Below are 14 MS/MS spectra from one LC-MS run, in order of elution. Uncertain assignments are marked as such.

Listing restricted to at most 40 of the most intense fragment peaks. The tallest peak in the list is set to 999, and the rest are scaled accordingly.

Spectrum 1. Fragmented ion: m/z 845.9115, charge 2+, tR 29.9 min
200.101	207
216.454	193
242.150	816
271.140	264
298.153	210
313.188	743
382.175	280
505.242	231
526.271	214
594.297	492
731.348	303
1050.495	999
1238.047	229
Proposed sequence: LQAAGAEPSGNTPAQHAA
P(correct): 90%
Peak annotations: 200.101 [internal QA]; 242.150 [b2]; 271.140 [internal QAA]; 298.153 [y3]; 313.188 [b3]; 594.297 [y6]; 1050.495 [y11]

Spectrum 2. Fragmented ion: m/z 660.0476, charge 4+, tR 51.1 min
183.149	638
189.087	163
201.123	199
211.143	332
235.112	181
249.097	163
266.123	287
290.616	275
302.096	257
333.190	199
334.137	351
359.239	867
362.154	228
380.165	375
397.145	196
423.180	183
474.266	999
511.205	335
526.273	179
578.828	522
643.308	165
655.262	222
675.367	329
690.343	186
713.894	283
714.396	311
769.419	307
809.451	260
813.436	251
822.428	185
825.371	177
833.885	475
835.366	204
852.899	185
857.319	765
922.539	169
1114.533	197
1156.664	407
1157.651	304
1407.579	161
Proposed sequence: HQNMSGSDIGDDHKEYFSGEAALK selected as M+1
P(correct): 90%
Peak annotations: 249.097 [b2-NH3]; 266.123 [b2]; 290.616 [b5-H2O^2]; 362.154 [b3-H2O]; 380.165 [b3]; 511.205 [b4]; 655.262 [b6]; 675.367 [y7]; 690.343 [y12^2]; 822.428 [y8]; 825.371 [y15-NH3^2]; 833.885 [y15^2]; 857.319 [b8]; 1114.533 [y10]

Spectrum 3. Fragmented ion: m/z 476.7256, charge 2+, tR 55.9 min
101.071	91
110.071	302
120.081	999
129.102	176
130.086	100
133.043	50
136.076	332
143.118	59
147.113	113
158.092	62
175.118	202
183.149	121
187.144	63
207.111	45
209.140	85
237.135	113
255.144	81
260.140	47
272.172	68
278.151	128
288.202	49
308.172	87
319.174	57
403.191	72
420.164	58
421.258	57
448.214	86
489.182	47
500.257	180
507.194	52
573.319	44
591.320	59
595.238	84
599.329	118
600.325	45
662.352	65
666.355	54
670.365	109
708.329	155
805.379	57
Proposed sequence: FPLSDDMK
P(correct): 99%
Peak annotations: 120.081 [immonium F]; 129.102 [y1-H2O]; 130.086 [y1-NH3]; 147.113 [y1]; 260.140 [y2-H2O]; 278.151 [y2]; 403.191 [y7^2]; 595.238 [y5]; 708.329 [y6]; 805.379 [y7]

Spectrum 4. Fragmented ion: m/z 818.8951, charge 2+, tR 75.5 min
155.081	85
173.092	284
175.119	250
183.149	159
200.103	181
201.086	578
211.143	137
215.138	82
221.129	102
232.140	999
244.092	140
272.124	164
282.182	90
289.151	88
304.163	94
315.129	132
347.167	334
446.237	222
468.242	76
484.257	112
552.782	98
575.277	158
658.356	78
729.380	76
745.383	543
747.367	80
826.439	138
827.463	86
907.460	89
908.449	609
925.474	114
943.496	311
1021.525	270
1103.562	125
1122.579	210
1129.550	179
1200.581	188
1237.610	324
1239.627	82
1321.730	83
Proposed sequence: AEAQDTLYGLEVN[Deamidated]GR
P(correct): 99%
Peak annotations: 173.092 [a2]; 175.119 [y1]; 200.103 [internal AQ]; 201.086 [b2]; 215.138 [internal TL]; 232.140 [y2]; 244.092 [internal QD]; 272.124 [b3]; 315.129 [internal AQD]; 347.167 [y3]; 446.237 [y4]; 552.782 [y10-H2O^2]; 575.277 [y5]; 745.383 [y7]; 908.449 [y8]; 1021.525 [y9]; 1122.579 [y10]; 1237.610 [y11]

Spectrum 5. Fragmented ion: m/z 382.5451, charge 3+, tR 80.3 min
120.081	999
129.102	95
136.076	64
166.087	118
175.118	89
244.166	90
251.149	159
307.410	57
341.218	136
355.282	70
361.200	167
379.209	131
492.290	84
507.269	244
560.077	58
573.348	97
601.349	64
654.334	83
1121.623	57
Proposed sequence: HLQLFANFR
P(correct): 99%
Peak annotations: 120.081 [immonium F]; 175.118 [y1]; 251.149 [b2]; 361.200 [b3-H2O]; 379.209 [b3]; 492.290 [b4]; 507.269 [y4]; 654.334 [y5]

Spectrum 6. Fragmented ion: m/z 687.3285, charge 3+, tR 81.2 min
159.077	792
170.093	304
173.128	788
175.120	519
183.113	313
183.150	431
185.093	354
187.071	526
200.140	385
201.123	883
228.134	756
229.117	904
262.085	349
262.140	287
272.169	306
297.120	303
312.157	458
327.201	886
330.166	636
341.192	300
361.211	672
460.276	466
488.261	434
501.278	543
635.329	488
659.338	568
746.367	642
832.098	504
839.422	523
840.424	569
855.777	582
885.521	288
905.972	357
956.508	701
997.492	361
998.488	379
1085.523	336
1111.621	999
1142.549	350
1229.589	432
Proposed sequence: IDTVAAN[Deamidated]GSSGSGTGFFFGHK selected as M+2
P(correct): 75%
Next best: IDTVAANGSSGSGTGFFFGHK selected as M+3 [15%]
A deamidated peptide is hard to tell from a heavier isotope of the unmodified one.
Peak annotations (top candidate): 201.123 [a2]; 229.117 [b2]; 312.157 [b3-H2O]; 330.166 [b3]; 341.192 [y3]; 488.261 [y4]; 635.329 [y5]; 839.422 [y7]; 840.424 [y7 isotope]; 997.492 [y9]; 998.488 [y9 isotope]

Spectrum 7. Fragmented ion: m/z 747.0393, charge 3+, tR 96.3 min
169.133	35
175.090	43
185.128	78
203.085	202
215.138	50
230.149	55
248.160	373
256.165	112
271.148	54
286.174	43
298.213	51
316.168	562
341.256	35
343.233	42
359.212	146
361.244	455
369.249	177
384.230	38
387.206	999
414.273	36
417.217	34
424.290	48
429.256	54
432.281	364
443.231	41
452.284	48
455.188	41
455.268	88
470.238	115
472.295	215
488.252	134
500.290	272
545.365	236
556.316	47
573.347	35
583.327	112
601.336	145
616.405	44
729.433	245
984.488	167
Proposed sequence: LN[Deamidated]GEQATDAQLLPHFEAVER
P(correct): 55%
Peak annotations: 984.488 [y8]

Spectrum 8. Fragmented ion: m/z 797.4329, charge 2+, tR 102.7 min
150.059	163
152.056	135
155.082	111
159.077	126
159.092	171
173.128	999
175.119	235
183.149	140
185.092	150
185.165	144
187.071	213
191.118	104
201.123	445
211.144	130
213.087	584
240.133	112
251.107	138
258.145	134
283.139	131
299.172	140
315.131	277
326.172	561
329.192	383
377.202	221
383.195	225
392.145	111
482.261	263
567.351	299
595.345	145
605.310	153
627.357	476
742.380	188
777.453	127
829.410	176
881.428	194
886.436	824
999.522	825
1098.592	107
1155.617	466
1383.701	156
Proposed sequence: LPDLGVIGSN[Deamidated]GLANPR
P(correct): 99%
Peak annotations: 175.119 [y1]; 183.149 [a2]; 185.092 [internal PD-CO]; 211.144 [b2]; 213.087 [internal PD]; 240.133 [internal IGS-H2O]; 258.145 [internal IGS]; 283.139 [internal ANP]; 299.172 [internal LAN]; 326.172 [b3]; 383.195 [internal PDLG]; 482.261 [internal PDLGV]; 567.351 [a6]; 595.345 [b6]; 627.357 [y6]; 742.380 [y7]; 829.410 [y8]; 886.436 [y9]; 999.522 [y10]; 1098.592 [y11]; 1155.617 [y12]

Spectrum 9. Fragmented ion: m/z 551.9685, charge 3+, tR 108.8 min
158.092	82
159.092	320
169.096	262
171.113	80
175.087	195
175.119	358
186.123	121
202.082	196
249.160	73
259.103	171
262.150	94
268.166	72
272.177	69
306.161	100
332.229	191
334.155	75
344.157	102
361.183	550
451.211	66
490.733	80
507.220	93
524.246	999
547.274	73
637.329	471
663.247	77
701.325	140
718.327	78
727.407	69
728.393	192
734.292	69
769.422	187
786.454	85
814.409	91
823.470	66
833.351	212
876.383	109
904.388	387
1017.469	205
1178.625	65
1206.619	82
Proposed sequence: KGNTGENLLQLLE[Dehydrated]SR
P(correct): 25%
Peak annotations: 158.092 [y1-NH3]; 169.096 [b2-NH3]; 175.119 [y1]; 186.123 [b2]; 262.150 [y2]; 701.325 [b7]; 727.407 [y6]; 814.409 [b8]; 823.470 [y7-NH3]

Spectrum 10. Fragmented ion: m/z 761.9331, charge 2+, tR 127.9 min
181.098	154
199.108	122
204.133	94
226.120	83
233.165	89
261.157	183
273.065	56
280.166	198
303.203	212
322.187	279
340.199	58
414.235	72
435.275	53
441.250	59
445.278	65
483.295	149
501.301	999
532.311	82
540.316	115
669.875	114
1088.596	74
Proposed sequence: LAHLENTIVSALNK
P(correct): 90%
Peak annotations: 261.157 [y2]; 322.187 [b3]; 435.275 [b4]; 445.278 [y4]; 532.311 [y5]; 669.875 [y12^2]; 1088.596 [y10]

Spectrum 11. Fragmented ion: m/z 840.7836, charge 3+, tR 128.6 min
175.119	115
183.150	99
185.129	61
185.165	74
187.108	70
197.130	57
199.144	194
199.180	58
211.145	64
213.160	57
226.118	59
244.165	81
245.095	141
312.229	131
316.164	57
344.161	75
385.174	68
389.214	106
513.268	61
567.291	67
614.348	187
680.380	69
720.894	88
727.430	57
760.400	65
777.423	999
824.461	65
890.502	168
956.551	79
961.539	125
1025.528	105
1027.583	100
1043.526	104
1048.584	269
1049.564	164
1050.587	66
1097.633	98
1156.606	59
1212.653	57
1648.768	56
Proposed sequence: VVLATGNSETALTDVSAIPLTYAGR selected as M+1
P(correct): 90%
Peak annotations: 175.119 [y1]; 183.150 [internal IP-CO]; 185.129 [internal LA]; 185.165 [internal VL-CO]; 187.108 [internal VS]; 199.144 [b2]; 211.145 [internal IP]; 213.160 [internal VL]; 312.229 [b3]; 389.214 [y7^2]; 567.291 [y5]; 680.380 [y6]; 760.400 [y7-NH3]; 777.423 [y7]; 890.502 [y8]; 961.539 [y9]; 1025.528 [b11-H2O]; 1043.526 [b11]; 1048.584 [y10]; 1156.606 [b12]

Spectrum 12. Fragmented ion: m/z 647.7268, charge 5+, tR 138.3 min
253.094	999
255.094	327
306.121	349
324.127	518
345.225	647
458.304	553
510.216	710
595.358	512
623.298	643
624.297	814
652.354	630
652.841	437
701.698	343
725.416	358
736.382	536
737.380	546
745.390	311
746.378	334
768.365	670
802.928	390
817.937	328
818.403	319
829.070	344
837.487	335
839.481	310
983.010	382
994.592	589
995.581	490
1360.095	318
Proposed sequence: HDAWIIVDDAHGFGVLGEN[Deamidated]GHGVLEHLGLR
P(correct): 90%
Peak annotations: 253.094 [b2]; 306.121 [b3-H2O]; 324.127 [b3]; 345.225 [y3]; 458.304 [y4]; 510.216 [b4]; 595.358 [y5]; 623.298 [b5]; 736.382 [b6]; 837.487 [y7]

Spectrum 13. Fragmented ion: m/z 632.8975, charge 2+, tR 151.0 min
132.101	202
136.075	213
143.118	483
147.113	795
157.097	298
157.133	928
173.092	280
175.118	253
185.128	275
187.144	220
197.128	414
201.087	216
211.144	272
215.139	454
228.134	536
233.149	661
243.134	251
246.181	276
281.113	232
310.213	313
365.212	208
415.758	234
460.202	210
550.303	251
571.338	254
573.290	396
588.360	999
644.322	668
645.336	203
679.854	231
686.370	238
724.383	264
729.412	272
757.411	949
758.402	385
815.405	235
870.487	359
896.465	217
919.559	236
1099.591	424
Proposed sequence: VPLVAPLTGAITL
P(correct): 85%
Peak annotations: 132.101 [y1]; 197.128 [b2]; 215.139 [y2-H2O]; 233.149 [y2]; 310.213 [b3]; 919.559 [b10]

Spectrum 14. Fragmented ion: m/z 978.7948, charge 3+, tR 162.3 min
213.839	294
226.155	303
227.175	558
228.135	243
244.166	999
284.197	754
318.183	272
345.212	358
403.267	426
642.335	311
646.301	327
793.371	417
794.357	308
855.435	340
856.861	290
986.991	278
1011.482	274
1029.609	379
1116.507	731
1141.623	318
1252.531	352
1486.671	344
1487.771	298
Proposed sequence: LIGFWDDN[Deamidated]GISIDGDVVHWFADDTPK selected as M+1
P(correct): 90%
Peak annotations: 226.155 [y2-H2O]; 227.175 [b2]; 244.166 [y2]; 284.197 [b3]; 318.183 [internal IGF]; 345.212 [y3]; 646.301 [y6]; 793.371 [y7]; 1116.507 [y9]

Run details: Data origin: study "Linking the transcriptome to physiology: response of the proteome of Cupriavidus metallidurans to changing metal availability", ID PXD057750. The sample material stems from Cupriavidus metallidurans CH34. The protein sample was treated with trypsin for digestion. Spectra were acquired by HCD fragmentation; the instrument was Orbitrap Exploris 480.